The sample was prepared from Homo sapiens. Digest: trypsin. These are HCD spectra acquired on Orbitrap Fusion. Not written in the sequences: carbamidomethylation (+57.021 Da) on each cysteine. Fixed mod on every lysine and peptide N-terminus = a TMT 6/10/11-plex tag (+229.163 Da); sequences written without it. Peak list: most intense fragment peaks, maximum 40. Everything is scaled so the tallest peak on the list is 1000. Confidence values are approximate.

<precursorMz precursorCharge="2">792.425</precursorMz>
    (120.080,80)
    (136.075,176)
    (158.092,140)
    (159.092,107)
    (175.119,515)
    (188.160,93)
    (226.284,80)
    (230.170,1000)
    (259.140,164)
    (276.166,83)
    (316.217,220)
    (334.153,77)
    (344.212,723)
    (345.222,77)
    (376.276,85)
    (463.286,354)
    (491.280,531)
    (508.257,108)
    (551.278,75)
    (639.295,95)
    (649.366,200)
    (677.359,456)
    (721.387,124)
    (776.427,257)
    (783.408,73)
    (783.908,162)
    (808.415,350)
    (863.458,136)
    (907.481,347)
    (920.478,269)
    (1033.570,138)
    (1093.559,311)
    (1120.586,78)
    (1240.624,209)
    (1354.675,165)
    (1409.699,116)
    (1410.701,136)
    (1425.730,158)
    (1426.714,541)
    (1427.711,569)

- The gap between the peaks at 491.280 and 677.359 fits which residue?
  That is a gap of 186.079, so it matches tryptophan (W) (residue mass 186.079).

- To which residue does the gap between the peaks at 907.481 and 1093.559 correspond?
  The residue matching the gap of 186.078 is tryptophan (W), residue mass 186.079.

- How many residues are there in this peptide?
  A total of 12 residues.

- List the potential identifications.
  #1 NFWVSGLSSTTR, 0.99

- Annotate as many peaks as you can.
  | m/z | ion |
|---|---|
| 120.080 | Imm-F |
| 158.092 | y1-NH3+ |
| 159.092 | Imm-W |
| 175.119 | y1+ |
| 230.170 | tag ion |
| 259.140 | y2-NH3+ |
| 276.166 | y2+ |
| 316.217 | a1+ |
| 334.153 | internal FW |
| 344.212 | b1+ |
| 463.286 | a2+ |
| 491.280 | b2+ |
| 551.278 | y5+ |
| 649.366 | a3+ |
| 677.359 | b3+ |
| 721.387 | y7+ |
| 776.427 | b4+ |
| 783.408 | p-H2O++ |
| 783.908 | p-NH3++ |
| 808.415 | y8+ |
| 863.458 | b5+ |
| 907.481 | y9+ |
| 920.478 | b6+ |
| 1033.570 | b7+ |
| 1093.559 | y10+ |
| 1120.586 | b8+ |
| 1240.624 | y11+ |

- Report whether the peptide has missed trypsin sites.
  Missed sites: 0.